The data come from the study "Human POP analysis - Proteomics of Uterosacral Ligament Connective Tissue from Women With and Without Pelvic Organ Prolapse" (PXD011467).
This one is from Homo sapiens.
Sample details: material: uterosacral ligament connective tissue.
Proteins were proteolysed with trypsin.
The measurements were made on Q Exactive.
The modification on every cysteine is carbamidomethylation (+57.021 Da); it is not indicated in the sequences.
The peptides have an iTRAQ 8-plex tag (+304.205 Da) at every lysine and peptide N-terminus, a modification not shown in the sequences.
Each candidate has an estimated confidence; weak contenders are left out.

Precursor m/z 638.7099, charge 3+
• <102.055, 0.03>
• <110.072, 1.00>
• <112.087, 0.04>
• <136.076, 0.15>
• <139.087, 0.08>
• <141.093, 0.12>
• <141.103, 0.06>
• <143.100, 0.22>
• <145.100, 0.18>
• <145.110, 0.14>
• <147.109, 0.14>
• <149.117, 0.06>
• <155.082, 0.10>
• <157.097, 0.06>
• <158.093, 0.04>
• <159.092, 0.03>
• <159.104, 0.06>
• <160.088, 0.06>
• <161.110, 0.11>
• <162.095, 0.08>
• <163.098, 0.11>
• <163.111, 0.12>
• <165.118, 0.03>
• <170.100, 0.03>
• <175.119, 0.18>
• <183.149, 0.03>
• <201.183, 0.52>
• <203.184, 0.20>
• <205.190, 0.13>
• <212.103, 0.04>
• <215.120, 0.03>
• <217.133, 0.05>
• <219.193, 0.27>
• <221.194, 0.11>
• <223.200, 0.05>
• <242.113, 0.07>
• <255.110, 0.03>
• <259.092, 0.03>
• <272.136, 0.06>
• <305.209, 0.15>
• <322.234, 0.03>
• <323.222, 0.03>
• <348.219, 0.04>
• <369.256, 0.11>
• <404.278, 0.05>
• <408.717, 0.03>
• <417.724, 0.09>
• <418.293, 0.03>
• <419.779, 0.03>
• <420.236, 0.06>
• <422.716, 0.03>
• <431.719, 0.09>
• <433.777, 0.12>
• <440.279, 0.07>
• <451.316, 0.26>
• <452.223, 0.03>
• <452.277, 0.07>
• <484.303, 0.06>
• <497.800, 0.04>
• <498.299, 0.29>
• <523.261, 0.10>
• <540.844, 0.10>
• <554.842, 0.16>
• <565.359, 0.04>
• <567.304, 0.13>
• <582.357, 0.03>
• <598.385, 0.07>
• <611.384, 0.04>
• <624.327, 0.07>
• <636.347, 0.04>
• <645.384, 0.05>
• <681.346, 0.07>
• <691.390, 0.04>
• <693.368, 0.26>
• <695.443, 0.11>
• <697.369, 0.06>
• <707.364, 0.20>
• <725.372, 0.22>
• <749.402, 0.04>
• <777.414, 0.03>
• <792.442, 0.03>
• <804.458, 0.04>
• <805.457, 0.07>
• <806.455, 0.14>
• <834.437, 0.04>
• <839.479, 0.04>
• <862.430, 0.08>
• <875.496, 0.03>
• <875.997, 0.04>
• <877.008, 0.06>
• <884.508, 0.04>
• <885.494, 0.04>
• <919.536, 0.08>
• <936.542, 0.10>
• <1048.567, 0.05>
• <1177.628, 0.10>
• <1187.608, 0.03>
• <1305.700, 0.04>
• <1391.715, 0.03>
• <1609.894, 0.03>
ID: KEELIGIAYNR
Estimated confidence: 0.99
PTMs: only the fixed ones
Elemental formula: C72[13C]14H144N22[15N]2O24
Theoretical neutral mass: 1913.1196 Da
Precursor error: -6.1 ppm
Share of listed intensity explained: 23%
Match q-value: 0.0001
Protein: Fermitin family homolog 2 (FERMT2, Q96AC1)
Organism: Homo sapiens
Residues whose order the peaks leave open: Y9-N10
Fragment assignments: 498.299 b3(2+) | 693.368 y6 | 175.119 y1 | 554.842 b4(2+) | 305.209 tag ion | 136.076 immonium Y | 806.455 y7 | 433.777 b2(2+) | 369.256 b1(2+) | 523.261 y4 | 1177.628 y10 | 919.536 y8 | 272.136 y2-NH3 | 1048.567 y9 | 158.093 y1-NH3 | 611.384 b5(2+) | 112.087 immonium R-NH3 | 636.347 y5 | 102.055 immonium E | 452.223 y3